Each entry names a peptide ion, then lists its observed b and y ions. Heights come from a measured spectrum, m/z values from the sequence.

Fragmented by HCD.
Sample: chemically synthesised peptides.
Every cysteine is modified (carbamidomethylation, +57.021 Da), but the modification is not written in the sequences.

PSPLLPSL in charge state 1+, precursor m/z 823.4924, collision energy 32
185.092	17	b2
219.134	2	y2
282.145	12	b3
316.187	49	y3
395.229	100	b4
429.271	13	y4
508.313	56	b5
605.366	2	b6
639.408	14	y6

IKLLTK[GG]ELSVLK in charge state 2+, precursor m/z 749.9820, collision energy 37
147.113	100	y1
242.186	86	b2
260.197	86	y2
355.270	86	b3
446.297	50	y4
559.381	45	y5
688.424	43	y6
693.440	36	y11^2
930.562	36	y7
940.583	17	b7
1031.609	76	y8
1144.694	78	y9
1239.767	15	b10
1257.778	69	y10

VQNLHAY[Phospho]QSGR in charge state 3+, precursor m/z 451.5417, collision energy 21
228.134	15	b2
296.664	2	b5^2
319.172	2	y3
342.177	1	b3
381.153	4	y6^2
447.231	2	y4
449.682	12	y7^2
453.697	1	b7^2
506.224	8	y8^2
563.245	100	y9^2
592.320	1	b5
627.275	27	y10^2
690.261	2	y5
761.298	4	y6
898.357	2	y7

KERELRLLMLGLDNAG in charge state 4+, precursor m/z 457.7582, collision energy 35
147.076	7	y2
346.885	2	b8^3
390.566	6	b9^3
406.741	2	b6^2
428.260	2	b10^3
447.267	6	b11^3
463.283	1	b7^2
519.825	8	b8^2
523.304	1	b13^3
585.345	32	b9^2
641.887	15	b10^2
670.398	100	b11^2
726.940	16	b12^2
784.453	50	b13^2
785.940	3	y14^2
841.475	2	b14^2

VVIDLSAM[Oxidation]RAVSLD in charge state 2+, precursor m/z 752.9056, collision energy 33
134.045	2	y1
199.144	100	b2
247.129	16	y2
312.228	8	b3
334.161	8	y3
427.255	27	b4
433.229	1	y4
501.276	10	b9^2
536.795	5	b10^2
540.339	4	b5
627.371	1	b6
660.367	6	y6
807.403	5	y7
878.440	10	y8
965.472	25	y9
1001.545	2	b9
1072.582	6	b10
1078.556	10	y10
1171.650	13	b11
1193.583	17	y11
1258.682	6	b12
1306.667	15	y12

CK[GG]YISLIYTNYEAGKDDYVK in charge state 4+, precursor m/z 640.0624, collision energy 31
147.113	14	y1
246.181	5	y2
383.681	3	b5^2
403.176	4	b2
409.245	6	y3
440.223	5	b6^2
448.230	4	y8^2
496.765	2	b7^2
512.751	2	y9^2
522.575	4	y13^3
524.271	6	y4
566.239	7	b3
594.283	13	y10^2
639.298	6	y5
640.317	17	b15^3
651.304	31	y11^2
679.323	12	b4
701.828	62	y12^2
766.355	21	b5
767.374	8	b11^2
783.360	100	y13^2
824.415	12	y7
831.895	2	b12^2
839.902	29	y14^2
879.439	47	b6
895.452	16	y8
896.444	10	y15^2
939.960	3	y16^2
992.523	9	b7
1024.495	14	y9
1156.531	1	b18^2
1187.558	8	y10
1301.601	5	y11
1402.649	3	y12

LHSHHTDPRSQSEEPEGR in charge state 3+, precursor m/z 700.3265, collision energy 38
175.119	2	y1
232.140	10	y2
251.150	8	b2
338.182	3	b3
458.236	8	y4
475.241	2	b4
587.278	3	y5
612.300	2	b5
636.302	100	y11^2
716.321	2	y6
803.353	2	y7
812.869	3	y14^2
828.375	13	b7
881.399	2	y15^2
924.915	4	y16^2
925.427	4	b8
1018.444	5	y9
1271.597	1	y11

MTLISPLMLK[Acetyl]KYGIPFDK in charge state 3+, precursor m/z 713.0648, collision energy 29
147.113	12	y1
233.095	27	b2
262.140	11	y2
346.180	19	b3
459.264	3	b4
506.261	82	y4
676.366	5	y6
691.381	5	y11^2
747.923	4	y12^2
796.449	53	y13^2
839.430	16	y7
839.965	100	y14^2
896.508	35	y15^2
953.050	46	y16^2
967.525	14	y8
1003.573	19	y17^2
1137.630	13	y9
1250.714	10	y10
1381.755	6	y11

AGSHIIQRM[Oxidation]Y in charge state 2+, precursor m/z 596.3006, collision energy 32
129.066	6	b2
182.081	14	y1
216.098	6	b3
329.117	4	y2
353.157	99	b4
432.246	21	b8^2
466.241	64	b5
485.218	14	y3
488.755	40	y7^2
505.764	11	b9^2
532.271	16	y8^2
560.782	9	y9^2
579.325	21	b6
613.276	39	y4
707.383	9	b7
726.360	100	y5
839.444	54	y6
863.485	3	b8
976.503	6	y7
1063.535	3	y8

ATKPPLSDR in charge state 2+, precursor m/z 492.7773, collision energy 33
173.092	2	b2
175.119	10	y1
294.161	5	y5^2
301.187	1	b3
342.687	31	y6^2
377.178	1	y3
398.240	3	b4
406.735	7	y7^2
490.262	2	y4
587.315	25	y5
684.367	100	y6
812.462	5	y7

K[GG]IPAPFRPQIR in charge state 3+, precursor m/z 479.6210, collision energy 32
175.119	3	y1
356.229	2	b2
457.272	5	y7^2
492.791	2	y8^2
513.314	2	y4
541.317	100	y9^2
597.859	4	y10^2

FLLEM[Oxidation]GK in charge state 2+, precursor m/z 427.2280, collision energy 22
261.160	31	b2
297.152	2	y5^2
351.170	4	y3
353.694	3	y6^2
374.244	2	b3
480.212	12	y4
593.296	100	y5
706.380	14	y6

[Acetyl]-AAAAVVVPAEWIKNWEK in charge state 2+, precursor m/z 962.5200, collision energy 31
147.113	3	y1
185.092	11	b2
256.129	43	b3
276.155	2	y2
327.166	97	b4
426.235	100	b5
462.235	3	y3
525.303	52	b6
576.278	5	y4
624.372	7	b7
650.838	11	y10^2
700.372	5	y11^2
704.373	10	y5
749.906	3	y12^2
799.440	2	y13^2
817.457	3	y6
834.959	1	y14^2
1003.536	4	y7
1132.579	2	y8
1203.616	2	y9
1300.668	49	y10
1399.737	14	y11
1498.805	12	y12
1597.874	4	y13
1668.911	1	y14

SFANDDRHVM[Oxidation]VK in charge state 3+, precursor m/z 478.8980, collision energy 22
235.108	11	b2
306.145	1	b3
393.217	2	y3
450.740	5	y7^2
508.253	2	y8^2
565.275	12	y9^2
600.793	100	y10^2
674.327	6	y11^2